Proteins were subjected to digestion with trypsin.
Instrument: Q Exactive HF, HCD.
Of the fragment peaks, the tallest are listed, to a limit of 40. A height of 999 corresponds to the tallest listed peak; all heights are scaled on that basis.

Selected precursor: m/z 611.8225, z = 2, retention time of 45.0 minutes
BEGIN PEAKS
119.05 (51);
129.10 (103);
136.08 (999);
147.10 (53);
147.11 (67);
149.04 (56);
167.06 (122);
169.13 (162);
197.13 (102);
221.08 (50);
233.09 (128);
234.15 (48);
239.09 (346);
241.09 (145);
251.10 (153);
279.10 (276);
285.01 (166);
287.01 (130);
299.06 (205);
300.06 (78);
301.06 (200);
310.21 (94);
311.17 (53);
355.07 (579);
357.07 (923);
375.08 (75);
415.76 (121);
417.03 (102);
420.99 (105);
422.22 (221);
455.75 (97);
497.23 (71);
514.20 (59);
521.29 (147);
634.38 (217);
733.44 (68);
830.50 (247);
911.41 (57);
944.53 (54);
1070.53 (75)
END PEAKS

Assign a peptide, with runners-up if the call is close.
YDNPVLVSTSK, 0.99

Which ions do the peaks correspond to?
y(1)-H2O+: 129.10
imm. Y: 136.08
y(1)+: 147.11
y(2)+: 234.15
a(2)+: 251.10
b(2)+: 279.10
internal PVL: 310.21
internal NPV: 311.17
y(8)++: 415.76
y(4)+: 422.22
y(5)+: 521.29
y(6)+: 634.38
y(7)+: 733.44
y(8)+: 830.50
y(9)+: 944.53

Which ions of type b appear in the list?
b2.

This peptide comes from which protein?
28 kDa inner dynein arm light chain, axonemal (IDA4, Q39604), residues 11 to 21 (not unique: other genes encoding it, 1).